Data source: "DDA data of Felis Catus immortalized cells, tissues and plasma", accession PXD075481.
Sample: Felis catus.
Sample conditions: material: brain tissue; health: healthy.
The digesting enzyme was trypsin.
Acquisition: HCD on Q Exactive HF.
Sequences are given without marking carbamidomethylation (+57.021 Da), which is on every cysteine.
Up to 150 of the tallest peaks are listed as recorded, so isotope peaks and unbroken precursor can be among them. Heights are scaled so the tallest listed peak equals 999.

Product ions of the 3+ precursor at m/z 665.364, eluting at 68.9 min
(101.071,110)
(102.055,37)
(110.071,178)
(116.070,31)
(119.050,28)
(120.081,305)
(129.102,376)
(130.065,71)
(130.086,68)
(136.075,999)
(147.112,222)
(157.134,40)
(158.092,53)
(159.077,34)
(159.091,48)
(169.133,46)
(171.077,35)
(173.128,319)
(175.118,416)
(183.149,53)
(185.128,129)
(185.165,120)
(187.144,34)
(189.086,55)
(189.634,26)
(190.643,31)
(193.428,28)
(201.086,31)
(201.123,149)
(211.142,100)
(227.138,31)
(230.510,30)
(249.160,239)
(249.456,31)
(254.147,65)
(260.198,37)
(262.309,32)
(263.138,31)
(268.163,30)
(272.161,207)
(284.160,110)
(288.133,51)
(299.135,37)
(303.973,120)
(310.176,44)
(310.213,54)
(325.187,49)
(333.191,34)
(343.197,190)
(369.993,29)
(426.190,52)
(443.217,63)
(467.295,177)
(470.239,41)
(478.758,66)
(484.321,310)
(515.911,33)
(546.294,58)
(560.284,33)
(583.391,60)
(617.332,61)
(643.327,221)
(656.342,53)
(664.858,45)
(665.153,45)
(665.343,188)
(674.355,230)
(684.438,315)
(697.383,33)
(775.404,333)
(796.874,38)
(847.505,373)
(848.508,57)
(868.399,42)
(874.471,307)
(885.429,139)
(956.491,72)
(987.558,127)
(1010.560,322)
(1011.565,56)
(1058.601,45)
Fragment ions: 175.118 y1 +R | 484.321 y4 +PLV | 583.391 y5 +V | 684.438 y6 +T | 847.505 y7 +Y | 1010.560 y8 +Y | 643.327 b5 | 885.429 b7 +QN | 443.217 b7(2+) | 158.092 y1-17 | 467.295 y4-17 | 868.399 b7-17 | 310.213 internal VPL | 101.071 immonium Q | 136.075 immonium Y | 159.091 immonium W | 848.508 y7+i | 1011.565 y8+i
Interpretation: KRGWDQNVYYTVPLVR
P(correct): 99%
Modifications: none
Bonds covered: 8 of 15
Protein: NIPSNAP domain-containing protein (NIPSNAP1, A0ABI7ZCK1)
Protein positions: 299-314
Protein's organism: Felis catus
Order not fixed by the main ion series: K1-D5, Q6-N7, P13-V15